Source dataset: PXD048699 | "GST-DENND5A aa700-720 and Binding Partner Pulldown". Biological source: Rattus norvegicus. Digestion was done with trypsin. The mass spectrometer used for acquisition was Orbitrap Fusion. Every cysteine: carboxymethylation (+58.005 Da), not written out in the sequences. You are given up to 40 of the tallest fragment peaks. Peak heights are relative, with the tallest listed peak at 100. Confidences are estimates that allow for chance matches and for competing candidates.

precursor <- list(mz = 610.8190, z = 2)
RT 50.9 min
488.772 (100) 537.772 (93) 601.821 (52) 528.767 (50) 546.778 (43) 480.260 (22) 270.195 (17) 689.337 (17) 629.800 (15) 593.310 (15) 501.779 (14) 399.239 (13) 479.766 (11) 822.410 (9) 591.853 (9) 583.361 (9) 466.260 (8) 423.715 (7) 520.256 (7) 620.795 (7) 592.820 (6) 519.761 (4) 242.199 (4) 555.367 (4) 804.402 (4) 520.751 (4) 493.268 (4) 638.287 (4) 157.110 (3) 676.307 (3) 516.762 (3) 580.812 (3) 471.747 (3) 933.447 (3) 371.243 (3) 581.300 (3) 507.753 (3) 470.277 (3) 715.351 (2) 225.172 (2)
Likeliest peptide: no peptide assigned